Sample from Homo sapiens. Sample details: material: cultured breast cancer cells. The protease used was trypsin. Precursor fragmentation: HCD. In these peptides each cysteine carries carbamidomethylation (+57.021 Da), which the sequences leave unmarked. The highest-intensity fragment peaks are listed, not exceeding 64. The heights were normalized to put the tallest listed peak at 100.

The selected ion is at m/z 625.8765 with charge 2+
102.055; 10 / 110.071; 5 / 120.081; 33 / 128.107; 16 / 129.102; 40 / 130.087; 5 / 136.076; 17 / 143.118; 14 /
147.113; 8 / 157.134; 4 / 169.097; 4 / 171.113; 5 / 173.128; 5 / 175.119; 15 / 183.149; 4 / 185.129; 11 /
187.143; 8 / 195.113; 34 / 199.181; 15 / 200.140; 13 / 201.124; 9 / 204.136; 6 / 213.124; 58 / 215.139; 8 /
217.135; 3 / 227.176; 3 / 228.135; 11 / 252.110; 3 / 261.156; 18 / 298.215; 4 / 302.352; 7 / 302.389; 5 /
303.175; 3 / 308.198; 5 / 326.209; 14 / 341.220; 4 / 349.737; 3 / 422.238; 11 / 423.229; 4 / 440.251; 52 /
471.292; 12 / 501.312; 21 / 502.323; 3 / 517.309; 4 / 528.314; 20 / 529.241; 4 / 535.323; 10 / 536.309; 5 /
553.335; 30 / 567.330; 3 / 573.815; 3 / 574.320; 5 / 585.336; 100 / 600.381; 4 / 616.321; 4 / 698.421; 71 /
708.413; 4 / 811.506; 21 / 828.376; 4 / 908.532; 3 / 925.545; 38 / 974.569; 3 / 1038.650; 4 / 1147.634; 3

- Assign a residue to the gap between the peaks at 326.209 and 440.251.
  Measured gap 114.042 versus residue mass 114.043: a match to asparagine (N).

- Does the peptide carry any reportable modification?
  Yep: acetylation on the N-terminus.

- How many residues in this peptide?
  A total of 13 residues.

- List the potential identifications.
  #1 (ac)-LGINLLGGPLGGK - 99%

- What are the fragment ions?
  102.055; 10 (unassigned) / 110.071; 5 (unassigned) / 120.081; 33 (unassigned) / 128.107; 16 (a1) / 129.102; 40 (y1-H2O) / 130.087; 5 (y1-NH3) / 136.076; 17 (unassigned) / 143.118; 14 (internal GI-CO) /
147.113; 8 (y1) / 157.134; 4 (unassigned) / 169.097; 4 (unassigned) / 171.113; 5 (internal GI) / 173.128; 5 (unassigned) / 175.119; 15 (unassigned) / 183.149; 4 (unassigned) / 185.129; 11 (a2) /
187.143; 8 (unassigned) / 195.113; 34 (b2-H2O) / 199.181; 15 (internal LL-CO) / 200.140; 13 (internal IN-CO) / 201.124; 9 (unassigned) / 204.136; 6 (y2) / 213.124; 58 (b2) / 215.139; 8 (unassigned) /
217.135; 3 (unassigned) / 227.176; 3 (internal LL) / 228.135; 11 (internal IN) / 252.110; 3 (unassigned) / 261.156; 18 (y3) / 298.215; 4 (a3) / 302.352; 7 (unassigned) / 302.389; 5 (unassigned) /
303.175; 3 (unassigned) / 308.198; 5 (b3-H2O) / 326.209; 14 (b3) / 341.220; 4 (internal INL) / 349.737; 3 (unassigned) / 422.238; 11 (b4-H2O) / 423.229; 4 (b4-NH3) / 440.251; 52 (b4) /
471.292; 12 (y5) / 501.312; 21 (unassigned) / 502.323; 3 (unassigned) / 517.309; 4 (unassigned) / 528.314; 20 (y6) / 529.241; 4 (unassigned) / 535.323; 10 (b5-H2O) / 536.309; 5 (b5-NH3) /
553.335; 30 (b5) / 567.330; 3 (unassigned) / 573.815; 3 (unassigned) / 574.320; 5 (unassigned) / 585.336; 100 (y7) / 600.381; 4 (unassigned) / 616.321; 4 (unassigned) / 698.421; 71 (y8) /
708.413; 4 (unassigned) / 811.506; 21 (y9) / 828.376; 4 (unassigned) / 908.532; 3 (y10-NH3) / 925.545; 38 (y10) / 974.569; 3 (unassigned) / 1038.650; 4 (unassigned) / 1147.634; 3 (unassigned)

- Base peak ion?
  m/z 585.336 corresponds to y7, i.e. the last 7 residues (GGPLGGK), charge 1+.

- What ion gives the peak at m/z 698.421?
  m/z 698.421, ion y8, the last 8 residues (LGGPLGGK), charge 1+.

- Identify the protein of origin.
  Serine/threonine-protein kinase Nek9 (NEK9, Q8TD19), residues 638 to 650.